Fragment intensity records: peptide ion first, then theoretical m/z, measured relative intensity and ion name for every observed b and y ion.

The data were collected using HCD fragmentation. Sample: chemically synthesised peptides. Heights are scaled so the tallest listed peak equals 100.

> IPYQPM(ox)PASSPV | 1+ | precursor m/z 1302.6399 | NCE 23
557.293 13 y6
746.354 36 b6
801.381 100 y8
914.444 12 b8
929.440 12 y9
1001.476 19 b9
1088.508 67 b10
1092.503 9 y10
1189.556 12 y11

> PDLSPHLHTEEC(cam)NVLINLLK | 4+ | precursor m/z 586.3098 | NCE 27
147.113 7 y1
213.087 6 b2
260.197 9 y2
300.708 4 y5++
326.171 5 b3
357.250 6 y6++
373.281 3 y3
413.203 4 b4
419.535 4 b11+++
449.233 3 b8++
472.879 14 b12+++
487.324 18 y4
510.893 29 b13+++
543.916 12 b14+++
564.278 5 b10++
600.408 72 y5
628.799 21 b11++
708.814 26 b12++
713.492 100 y6
749.060 11 y19+++
760.399 3 b7
765.836 81 b13++
812.560 10 y7
815.370 19 b14++
871.912 4 b15++

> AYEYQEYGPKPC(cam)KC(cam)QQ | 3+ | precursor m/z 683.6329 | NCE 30
147.076 11 y1
235.108 100 b2
275.135 9 y2
364.150 27 b3
410.676 3 y6++
435.166 19 y3
474.723 2 y7++
523.250 4 y8++
551.760 25 y9++
563.261 12 y4
633.292 37 y10++
697.813 33 y11++
723.291 4 y5
743.819 2 b12++
761.842 39 y12++
784.315 2 b6
820.344 60 y6
843.374 81 y13++
907.895 81 y14++
948.439 3 y7
989.427 5 y15++
1045.492 16 y8
1102.513 35 y9
1265.577 15 y10
1394.619 10 y11
1522.678 2 y12

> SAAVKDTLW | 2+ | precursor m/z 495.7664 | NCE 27
159.076 48 b2
205.097 100 y1
230.114 26 b3
318.181 4 y2
329.182 10 b4
337.179 2 b7++
416.732 2 y7++
457.277 2 b5
572.304 7 b6
662.351 27 y5
673.352 25 b7
761.419 23 y6
786.436 63 b8
832.456 56 y7
903.493 2 y8

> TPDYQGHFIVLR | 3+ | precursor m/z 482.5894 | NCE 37
175.119 52 y1
199.108 9 b2
288.203 23 y2
314.135 4 b3
387.271 45 y3
392.745 20 y6++
400.172 2 b7++
421.256 12 y7++
477.198 2 b4
485.285 5 y8++
500.355 70 y4
566.817 16 y9++
624.330 25 y10++
647.424 100 y5
662.278 2 b6
672.857 3 y11++
784.483 27 y6
799.337 2 b7
841.504 76 y7
969.563 21 y8
1132.626 7 y9
1247.653 3 y10

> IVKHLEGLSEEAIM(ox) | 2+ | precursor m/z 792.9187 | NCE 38
166.053 100 y1
213.160 5 b2
279.137 39 y2
341.255 1 b3
350.174 3 y3
389.235 1 b7++
445.777 1 b8++
478.314 5 b4
489.293 3 b9++
553.814 4 b10++
591.398 8 b5
618.335 7 b11++
653.854 2 b12++
720.440 7 b6
777.462 5 b7
890.546 9 b8
977.578 4 b9
1106.620 5 b10
1235.663 7 b11
1306.700 8 b12
1419.784 1 b13